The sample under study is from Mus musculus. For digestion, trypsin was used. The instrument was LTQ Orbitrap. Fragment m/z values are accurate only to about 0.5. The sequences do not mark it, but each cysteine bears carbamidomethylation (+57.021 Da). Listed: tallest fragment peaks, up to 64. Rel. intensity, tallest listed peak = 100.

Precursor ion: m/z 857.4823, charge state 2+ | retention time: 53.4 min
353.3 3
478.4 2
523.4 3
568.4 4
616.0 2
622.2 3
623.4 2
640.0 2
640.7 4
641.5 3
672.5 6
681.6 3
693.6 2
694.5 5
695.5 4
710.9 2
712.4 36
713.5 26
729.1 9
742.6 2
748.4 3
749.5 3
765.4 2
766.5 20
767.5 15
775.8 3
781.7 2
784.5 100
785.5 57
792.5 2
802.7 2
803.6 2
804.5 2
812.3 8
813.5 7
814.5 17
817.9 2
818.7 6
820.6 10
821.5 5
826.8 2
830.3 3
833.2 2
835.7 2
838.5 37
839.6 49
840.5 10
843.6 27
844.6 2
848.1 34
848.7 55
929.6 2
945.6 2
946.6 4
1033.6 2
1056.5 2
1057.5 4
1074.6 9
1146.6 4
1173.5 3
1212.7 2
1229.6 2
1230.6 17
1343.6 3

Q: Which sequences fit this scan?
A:
  EQLLGVQQHLSNTLK[+6.0201]	0.99

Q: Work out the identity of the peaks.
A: b3-H2O (353.3), b5-H2O (523.4), y5 (568.4), y11^2 (616.0), b6-H2O (622.2), y12^2 (672.5), y6 (681.6), y13^2 (729.1), precursor-H2O^2 (848.7), y8-NH3 (929.6), y8 (946.6), b9 (1033.6), y9-NH3 (1057.5), y9 (1074.6), b10 (1146.6), y11-H2O (1212.7), y11 (1230.6)

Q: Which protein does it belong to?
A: Cytospin-A (Specc1l, Q2KN98), residues 508 to 522.

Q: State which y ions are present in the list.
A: y5, y6, y8, y9, y11, y12 and y13.

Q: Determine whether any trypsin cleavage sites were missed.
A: It has none.